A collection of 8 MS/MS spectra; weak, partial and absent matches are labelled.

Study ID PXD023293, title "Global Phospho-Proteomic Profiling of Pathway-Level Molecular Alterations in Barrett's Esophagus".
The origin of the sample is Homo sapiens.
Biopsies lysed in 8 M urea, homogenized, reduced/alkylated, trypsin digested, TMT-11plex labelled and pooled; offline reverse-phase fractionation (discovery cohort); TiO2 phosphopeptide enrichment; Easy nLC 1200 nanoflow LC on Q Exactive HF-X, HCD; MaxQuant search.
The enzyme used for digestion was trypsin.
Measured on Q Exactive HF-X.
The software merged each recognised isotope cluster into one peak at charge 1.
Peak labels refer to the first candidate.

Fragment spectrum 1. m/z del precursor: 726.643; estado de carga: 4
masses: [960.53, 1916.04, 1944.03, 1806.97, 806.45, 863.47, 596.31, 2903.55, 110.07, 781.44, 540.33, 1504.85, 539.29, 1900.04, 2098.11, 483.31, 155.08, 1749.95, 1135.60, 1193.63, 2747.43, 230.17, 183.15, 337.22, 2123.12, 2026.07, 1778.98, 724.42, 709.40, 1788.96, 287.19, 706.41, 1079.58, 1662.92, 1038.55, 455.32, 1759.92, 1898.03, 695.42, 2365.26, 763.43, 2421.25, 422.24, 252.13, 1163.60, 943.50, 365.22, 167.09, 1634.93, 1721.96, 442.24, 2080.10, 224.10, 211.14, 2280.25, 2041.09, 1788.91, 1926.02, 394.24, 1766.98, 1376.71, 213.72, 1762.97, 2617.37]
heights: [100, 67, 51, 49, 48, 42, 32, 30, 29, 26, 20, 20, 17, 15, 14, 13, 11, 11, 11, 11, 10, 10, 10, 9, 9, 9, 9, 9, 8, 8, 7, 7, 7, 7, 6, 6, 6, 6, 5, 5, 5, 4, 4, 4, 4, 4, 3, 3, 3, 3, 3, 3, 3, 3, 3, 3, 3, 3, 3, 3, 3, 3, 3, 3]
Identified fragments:
442.24 y4
539.29 y5
596.31 y6
709.40 y7
806.45 y8
863.47 y9
960.53 y10
2026.07 y19
2123.12 y20
2421.25 y24
2617.37 y26
287.19 b1
483.31 b3
540.33 b4
724.42 b6
781.44 b7
695.42 b11^2+
1504.85 b12
1662.92 b14
1749.95 b15
1806.97 b16
1944.03 b17
2041.09 b18
2098.11 b19
2365.26 b22
943.50 y10-17
706.41 b6-18
763.43 b7-18
1788.96 b16-18
1926.02 b17-18
2080.10 b19-18
455.32 a3
1634.93 a14
1721.96 a15
1778.98 a16
1916.04 a17
2903.55 p
155.08 GP internal
183.15 PI-28 internal
211.14 PI internal
252.13 GPP internal
365.22 PGPI internal
422.24 PGPIG internal
110.07 immonium H
230.17 intact tag
Assignment: (tmt)-GPVGPSGPPGK(tmt)DGTSGHPGPIGPP(ox)GPR (likely)

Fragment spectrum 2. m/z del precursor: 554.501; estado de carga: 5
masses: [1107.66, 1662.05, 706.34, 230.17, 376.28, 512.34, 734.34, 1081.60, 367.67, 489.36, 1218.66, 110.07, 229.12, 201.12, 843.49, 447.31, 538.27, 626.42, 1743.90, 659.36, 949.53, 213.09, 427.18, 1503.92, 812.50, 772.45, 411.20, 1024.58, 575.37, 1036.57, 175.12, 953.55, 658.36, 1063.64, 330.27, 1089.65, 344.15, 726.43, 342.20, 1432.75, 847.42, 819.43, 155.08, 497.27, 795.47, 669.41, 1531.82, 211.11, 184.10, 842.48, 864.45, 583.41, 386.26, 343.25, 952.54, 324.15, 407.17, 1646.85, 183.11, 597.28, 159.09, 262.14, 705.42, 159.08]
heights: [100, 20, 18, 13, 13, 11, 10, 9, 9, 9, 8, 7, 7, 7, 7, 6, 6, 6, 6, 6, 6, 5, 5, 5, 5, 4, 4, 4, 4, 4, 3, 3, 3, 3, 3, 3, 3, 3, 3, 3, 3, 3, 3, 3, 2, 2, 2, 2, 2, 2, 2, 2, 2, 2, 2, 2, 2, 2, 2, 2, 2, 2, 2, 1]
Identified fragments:
376.28 y1
489.36 y2
626.42 y3
812.50 y4
1024.58 y6
1081.60 y7
1218.66 y8
659.36 y9^2+
1432.75 y10
1531.82 y11
1646.85 y12
1743.90 y13
155.08 b2
512.34 b3
726.43 b5
795.47 y4-17
864.45 b15-17^2+
344.15 DID internal
407.17 HGPD internal
427.18 PDVD internal
669.41 PK(tmt)VD internal
110.07 immonium H
159.09 immonium W
230.17 intact tag
Assignment: GPK(tmt)VDIDAPDVDVHGPDWHLK(tmt) (confident)

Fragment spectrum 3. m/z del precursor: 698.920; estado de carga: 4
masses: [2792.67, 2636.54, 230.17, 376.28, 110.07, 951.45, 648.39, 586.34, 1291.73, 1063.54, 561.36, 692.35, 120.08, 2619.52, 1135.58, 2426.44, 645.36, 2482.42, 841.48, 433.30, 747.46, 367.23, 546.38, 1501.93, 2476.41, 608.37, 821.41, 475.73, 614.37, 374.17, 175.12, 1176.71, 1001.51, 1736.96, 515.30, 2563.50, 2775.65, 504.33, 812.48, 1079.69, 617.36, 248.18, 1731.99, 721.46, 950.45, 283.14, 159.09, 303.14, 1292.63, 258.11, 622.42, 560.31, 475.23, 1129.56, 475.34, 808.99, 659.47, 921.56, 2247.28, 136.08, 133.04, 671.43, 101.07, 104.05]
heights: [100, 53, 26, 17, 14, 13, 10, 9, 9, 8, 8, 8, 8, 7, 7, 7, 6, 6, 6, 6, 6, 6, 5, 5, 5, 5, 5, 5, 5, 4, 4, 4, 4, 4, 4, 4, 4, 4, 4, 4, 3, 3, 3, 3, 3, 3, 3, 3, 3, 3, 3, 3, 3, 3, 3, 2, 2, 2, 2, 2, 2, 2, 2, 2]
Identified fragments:
376.28 y1
433.30 y2
546.38 y3
659.47 y4
1501.93 y9
808.99 y10^2+
1731.99 y11
2426.44 y17
367.23 b1
608.37 b3
721.46 b4
1176.71 b8
1291.73 b9
2247.28 b15
2792.67 p
101.07 immonium Q
110.07 immonium H
230.17 intact tag
Assignment: (tmt)-HLQLAIRN(deam)DEELNK(tmt)LLGK(tmt) (confident)

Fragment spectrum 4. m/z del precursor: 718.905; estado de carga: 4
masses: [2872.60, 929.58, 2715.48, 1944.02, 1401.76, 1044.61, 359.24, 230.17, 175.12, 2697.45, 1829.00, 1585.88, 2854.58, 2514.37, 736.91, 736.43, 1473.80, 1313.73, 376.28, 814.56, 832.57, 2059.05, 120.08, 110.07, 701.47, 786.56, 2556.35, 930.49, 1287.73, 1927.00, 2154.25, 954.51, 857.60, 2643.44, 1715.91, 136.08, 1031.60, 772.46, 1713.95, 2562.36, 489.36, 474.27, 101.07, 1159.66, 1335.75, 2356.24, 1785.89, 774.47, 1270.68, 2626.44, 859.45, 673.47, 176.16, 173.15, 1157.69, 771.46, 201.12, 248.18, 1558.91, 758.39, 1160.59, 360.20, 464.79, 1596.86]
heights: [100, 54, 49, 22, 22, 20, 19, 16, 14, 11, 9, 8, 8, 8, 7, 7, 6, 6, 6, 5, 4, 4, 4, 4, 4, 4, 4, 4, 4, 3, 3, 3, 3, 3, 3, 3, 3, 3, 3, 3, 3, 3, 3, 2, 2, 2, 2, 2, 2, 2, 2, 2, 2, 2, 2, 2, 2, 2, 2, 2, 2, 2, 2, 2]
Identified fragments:
175.12 y1
359.24 y3
474.27 y4
1031.60 y7
1159.66 y8
1287.73 y9
736.43 y11^2+
1715.91 y13
1829.00 y14
1944.02 y15
2059.05 y16
701.47 b2
814.56 b3
929.58 b4
1044.61 b5
1157.69 b6
1401.76 b8
736.91 b9^2+
1585.88 b10
1713.95 b11
2514.37 b16
1927.00 y15-17
673.47 a2
786.56 a3
2872.60 p
101.07 immonium Q
230.17 intact tag
Assignment: (tmt)-NK(tmt)LN(deam)DLEDALQQAK(tmt)EDLAR (confident)

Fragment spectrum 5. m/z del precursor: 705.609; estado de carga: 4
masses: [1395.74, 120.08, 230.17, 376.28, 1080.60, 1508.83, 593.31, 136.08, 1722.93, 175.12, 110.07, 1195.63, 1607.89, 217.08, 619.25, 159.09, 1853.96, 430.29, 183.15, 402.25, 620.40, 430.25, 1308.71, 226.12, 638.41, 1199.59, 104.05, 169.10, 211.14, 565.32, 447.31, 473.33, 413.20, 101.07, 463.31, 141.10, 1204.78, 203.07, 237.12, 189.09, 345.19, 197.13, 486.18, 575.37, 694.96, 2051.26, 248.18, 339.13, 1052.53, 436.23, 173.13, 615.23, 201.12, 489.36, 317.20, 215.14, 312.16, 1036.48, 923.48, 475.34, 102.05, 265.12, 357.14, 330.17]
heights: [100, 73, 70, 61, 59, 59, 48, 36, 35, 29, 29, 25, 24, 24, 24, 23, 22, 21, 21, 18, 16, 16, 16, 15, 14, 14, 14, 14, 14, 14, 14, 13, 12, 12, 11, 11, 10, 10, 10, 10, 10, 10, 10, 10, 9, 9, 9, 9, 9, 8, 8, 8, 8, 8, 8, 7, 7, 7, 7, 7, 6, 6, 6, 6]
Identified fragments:
175.12 y1
436.23 y3
1080.60 y7
1195.63 y8
1308.71 y9
1395.74 y10
1508.83 y11
1607.89 y12
1722.93 y13
1853.96 y14
217.08 b2
330.17 b3
312.16 b3-18
413.20 b4-18
189.09 a2
141.10 PA-28 internal
169.10 PA internal
173.13 IS-28 internal
197.13 IT-18 internal
201.12 IS internal
215.14 IT internal
226.12 PAG internal
237.12 TY-28 internal
265.12 TY internal
619.25 PAGFMD internal
102.05 immonium E
104.05 immonium M
120.08 immonium F
136.08 immonium Y
230.17 intact tag
Assignment: TDITYPAGFMDVISIDK(tmt)TGENFR (confident)

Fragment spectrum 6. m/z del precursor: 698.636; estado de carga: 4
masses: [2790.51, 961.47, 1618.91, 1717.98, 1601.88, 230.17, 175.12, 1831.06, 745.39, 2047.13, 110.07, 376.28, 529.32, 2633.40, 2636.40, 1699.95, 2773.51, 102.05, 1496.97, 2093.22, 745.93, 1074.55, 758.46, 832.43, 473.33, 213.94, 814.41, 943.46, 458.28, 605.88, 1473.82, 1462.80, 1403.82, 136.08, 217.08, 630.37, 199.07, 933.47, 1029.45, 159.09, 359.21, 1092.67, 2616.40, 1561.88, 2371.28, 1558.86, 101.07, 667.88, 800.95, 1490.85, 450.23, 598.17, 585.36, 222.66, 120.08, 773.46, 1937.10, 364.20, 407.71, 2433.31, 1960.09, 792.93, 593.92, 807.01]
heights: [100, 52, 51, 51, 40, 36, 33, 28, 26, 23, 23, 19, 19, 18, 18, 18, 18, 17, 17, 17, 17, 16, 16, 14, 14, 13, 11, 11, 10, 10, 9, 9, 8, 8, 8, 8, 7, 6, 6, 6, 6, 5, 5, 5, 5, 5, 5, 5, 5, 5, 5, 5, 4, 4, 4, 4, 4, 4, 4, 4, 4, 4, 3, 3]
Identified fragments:
175.12 y1
222.66 y3^2+
773.46 y6
1403.82 y10
1490.85 y11
745.93 y11^2+
1618.91 y12
1717.98 y13
1831.06 y14
1960.09 y15
2047.13 y16
2433.31 y20
359.21 b1
458.28 b2
529.32 b3
630.37 b4
745.39 b5
832.43 b6
961.47 b7
1074.55 b8
1473.82 y11-17
1601.88 y12-17
800.95 y12-18^2+
814.41 b6-18
943.46 b7-18
933.47 a7
199.07 TN(deam)-18 internal
217.08 TN(deam) internal
101.07 immonium Q
102.05 immonium E
230.17 intact tag
Assignment: (tmt)-EVATN(deam)SELVQSGK(tmt)SEISELRR (confident)

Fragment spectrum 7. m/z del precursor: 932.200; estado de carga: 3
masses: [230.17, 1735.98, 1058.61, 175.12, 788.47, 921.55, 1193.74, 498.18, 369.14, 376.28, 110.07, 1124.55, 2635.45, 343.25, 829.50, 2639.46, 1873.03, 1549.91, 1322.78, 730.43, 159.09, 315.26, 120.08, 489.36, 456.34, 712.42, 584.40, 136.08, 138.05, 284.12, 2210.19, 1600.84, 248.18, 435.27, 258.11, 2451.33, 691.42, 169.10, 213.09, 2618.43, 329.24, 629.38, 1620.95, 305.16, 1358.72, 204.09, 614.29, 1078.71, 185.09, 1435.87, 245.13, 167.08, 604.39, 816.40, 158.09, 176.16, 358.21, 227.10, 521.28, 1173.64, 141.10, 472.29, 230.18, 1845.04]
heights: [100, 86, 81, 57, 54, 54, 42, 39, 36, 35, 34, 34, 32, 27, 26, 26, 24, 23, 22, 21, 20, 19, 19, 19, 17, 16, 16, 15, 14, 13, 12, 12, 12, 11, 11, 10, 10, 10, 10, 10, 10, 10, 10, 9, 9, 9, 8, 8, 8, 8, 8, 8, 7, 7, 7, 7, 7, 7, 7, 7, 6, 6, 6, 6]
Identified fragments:
175.12 y1
921.55 y7
1058.61 y8
1173.64 y9
1358.72 y11
1600.84 y13
2210.19 y16
2451.33 y18
343.25 b1
456.34 b2
584.40 b3
1078.71 b5
1193.74 b6
1322.78 b7
1435.87 b8
1549.91 b9
1620.95 b10
1735.98 b11
1873.03 b12
158.09 y1-17
315.26 a1
1845.04 a12
245.13 PF internal
358.21 PFI internal
521.28 PFIY internal
110.07 immonium H
120.08 immonium F
136.08 immonium Y
230.17 intact tag
Assignment: (tmt)-ILQHK(tmt)DELNADHPFIYIIR as its M+1 isotope (confident)

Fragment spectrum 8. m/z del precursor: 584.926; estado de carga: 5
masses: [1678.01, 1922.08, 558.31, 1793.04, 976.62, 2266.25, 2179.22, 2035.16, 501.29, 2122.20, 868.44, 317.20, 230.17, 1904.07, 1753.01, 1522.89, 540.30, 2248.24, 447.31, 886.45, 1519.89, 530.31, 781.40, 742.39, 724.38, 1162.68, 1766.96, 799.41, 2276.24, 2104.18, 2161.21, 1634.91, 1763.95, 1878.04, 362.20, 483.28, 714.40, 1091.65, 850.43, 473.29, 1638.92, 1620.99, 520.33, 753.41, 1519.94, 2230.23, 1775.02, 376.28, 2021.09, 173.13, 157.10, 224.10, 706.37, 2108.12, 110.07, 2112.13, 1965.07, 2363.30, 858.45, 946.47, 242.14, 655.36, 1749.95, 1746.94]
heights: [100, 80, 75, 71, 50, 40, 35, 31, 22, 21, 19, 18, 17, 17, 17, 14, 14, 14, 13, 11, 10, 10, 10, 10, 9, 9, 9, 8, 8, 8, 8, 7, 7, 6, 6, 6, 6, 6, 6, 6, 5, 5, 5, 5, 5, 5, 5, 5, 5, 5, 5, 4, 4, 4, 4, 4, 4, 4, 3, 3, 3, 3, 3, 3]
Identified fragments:
376.28 y1
447.31 y2
976.62 y5
1091.65 y6
1162.68 y7
1519.94 y8
1620.99 y9
1678.01 y10
1793.04 y11
1922.08 y12
2035.16 y13
2122.20 y14
2179.22 y15
2266.25 y16
2363.30 y17
317.20 b1
501.29 b3
558.31 b4
655.36 b5
742.39 b6
799.41 b7
886.45 b8
1775.02 y11-18
1904.07 y12-18
2104.18 y14-18
2161.21 y15-18
2248.24 y16-18
483.28 b3-18
540.30 b4-18
724.38 b6-18
781.40 b7-18
868.44 b8-18
473.29 a3
530.31 a4
714.40 a6
858.45 a8
230.17 intact tag
Assignment: (tmt)-SPSGPSGSLEN(deam)GTK(tmt)ADGK(tmt)DAK(tmt) (probable)